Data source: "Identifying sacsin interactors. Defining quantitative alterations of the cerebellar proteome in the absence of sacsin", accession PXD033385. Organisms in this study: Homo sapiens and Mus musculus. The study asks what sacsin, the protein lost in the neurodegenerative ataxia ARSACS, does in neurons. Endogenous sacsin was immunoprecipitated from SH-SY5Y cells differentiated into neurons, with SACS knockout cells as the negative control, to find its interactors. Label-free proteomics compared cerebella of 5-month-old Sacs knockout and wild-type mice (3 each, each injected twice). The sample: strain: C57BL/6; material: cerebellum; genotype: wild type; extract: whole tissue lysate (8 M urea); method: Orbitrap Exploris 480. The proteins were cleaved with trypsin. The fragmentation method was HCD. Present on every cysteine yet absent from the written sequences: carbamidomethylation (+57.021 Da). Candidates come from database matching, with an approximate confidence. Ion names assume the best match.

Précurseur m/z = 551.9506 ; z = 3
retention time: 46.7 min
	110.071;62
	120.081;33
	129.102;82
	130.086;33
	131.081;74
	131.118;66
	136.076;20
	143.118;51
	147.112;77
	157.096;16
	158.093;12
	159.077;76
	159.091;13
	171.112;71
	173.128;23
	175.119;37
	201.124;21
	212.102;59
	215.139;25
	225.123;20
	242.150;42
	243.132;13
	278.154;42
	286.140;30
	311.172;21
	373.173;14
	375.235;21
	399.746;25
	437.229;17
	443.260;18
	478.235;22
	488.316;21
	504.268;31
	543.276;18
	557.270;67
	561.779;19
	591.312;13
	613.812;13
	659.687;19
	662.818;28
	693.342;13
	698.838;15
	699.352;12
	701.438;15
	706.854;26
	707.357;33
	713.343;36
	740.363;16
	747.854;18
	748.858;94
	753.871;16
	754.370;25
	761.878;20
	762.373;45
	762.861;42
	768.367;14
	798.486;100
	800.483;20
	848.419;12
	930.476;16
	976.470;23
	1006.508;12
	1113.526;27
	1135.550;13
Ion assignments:
147.112,y1 +K
278.154,y2 +M
478.235,y4 +AE
591.312,y5 +L
848.419,y7 +QE
976.470,y8 +Q
1113.526,y9 +H
557.270,y9++
613.812,y10++ +L
706.854,y11++ +W
242.150,b2 +LQ
754.370,b12++
129.102,y1-H2O
130.086,y1-NH3
761.878,y12-H2O++
762.373,y12-NH3++
225.123,b2-NH3
437.229,internal WLH
110.071,Imm-H
159.091,Imm-W
707.357,y11++ isotope
Best match: LQWLHQQELAEMK
Confidence in the match: almost certain, 99%
PTMs: none | Chemical formula: C74H116N20O21S | Monoisotopic mass: 1652.8345 Da | Intensity explained: 35% | Bonds covered: 9 of 12 | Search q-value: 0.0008 | Protein: Protein kinase C binding protein 1 (Zmynd8, Q80Y82) | Observed mass: 1652.830 Da | Order not fixed by the main ion series: L1-Q2, Q7-E8, A10-E11
Likely co-fragmented peptide: VAVSADPNVPNVIVTR (3+, m/z 550.97): b2 171.112, y1 175.119, y3 375.235, y4 488.316, b6 543.276, y7 798.486